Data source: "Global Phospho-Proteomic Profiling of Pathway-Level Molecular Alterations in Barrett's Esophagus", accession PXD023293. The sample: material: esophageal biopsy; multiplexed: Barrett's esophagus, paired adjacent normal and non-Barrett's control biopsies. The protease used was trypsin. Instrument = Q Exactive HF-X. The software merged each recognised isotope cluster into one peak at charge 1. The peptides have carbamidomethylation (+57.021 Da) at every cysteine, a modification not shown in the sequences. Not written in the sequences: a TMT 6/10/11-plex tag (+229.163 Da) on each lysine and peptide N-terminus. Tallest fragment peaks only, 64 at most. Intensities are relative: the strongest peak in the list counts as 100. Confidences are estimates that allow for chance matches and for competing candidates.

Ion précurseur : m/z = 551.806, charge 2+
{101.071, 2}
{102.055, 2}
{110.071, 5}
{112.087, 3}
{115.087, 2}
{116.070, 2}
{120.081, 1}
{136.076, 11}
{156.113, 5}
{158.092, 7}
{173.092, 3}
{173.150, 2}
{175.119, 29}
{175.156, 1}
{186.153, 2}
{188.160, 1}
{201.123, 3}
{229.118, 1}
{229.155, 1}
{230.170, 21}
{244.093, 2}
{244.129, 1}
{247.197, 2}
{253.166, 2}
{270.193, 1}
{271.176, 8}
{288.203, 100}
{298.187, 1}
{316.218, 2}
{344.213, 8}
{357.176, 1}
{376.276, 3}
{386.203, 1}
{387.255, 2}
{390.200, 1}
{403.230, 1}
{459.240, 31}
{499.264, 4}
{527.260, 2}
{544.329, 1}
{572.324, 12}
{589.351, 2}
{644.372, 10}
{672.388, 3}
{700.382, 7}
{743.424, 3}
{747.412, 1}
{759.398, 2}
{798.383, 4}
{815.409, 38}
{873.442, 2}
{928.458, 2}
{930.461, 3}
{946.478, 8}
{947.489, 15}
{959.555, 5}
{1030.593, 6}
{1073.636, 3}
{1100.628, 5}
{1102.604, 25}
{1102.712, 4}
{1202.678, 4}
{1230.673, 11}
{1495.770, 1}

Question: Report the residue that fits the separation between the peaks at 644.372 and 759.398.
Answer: A gap of 115.026 fits aspartate (D), residue mass 115.027.

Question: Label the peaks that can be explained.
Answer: imm. E at 102.055, imm. R-NH3 at 112.087, y1-NH3 at 158.092, y1 at 175.119, DL-CO internal at 201.123, DL internal at 229.118, intact tag at 230.170, NE internal at 244.093, y2-H2O at 270.193, y2-NH3 at 271.176, y2 at 288.203, a1 at 316.218, b1 at 344.213, LNE internal at 357.176, b2 at 459.240, a3 at 544.329, b3 at 572.324, y5 at 644.372, y6 at 759.398, b5-NH3 at 798.383, b5 at 815.409, parent at 1102.604

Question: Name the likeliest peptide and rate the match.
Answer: NDLNELR
Estimated confidence: 85%

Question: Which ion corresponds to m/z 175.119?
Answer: The ion y1 accounts for m/z 175.119: the last residue (R), charge 1+.

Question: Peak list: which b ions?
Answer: b1, b2, b3 and b5.

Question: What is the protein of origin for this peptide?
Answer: Unconventional myosin-Vb (MYO5B, Q9ULV0), residues 1214 to 1220.

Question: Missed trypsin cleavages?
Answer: No missed sites.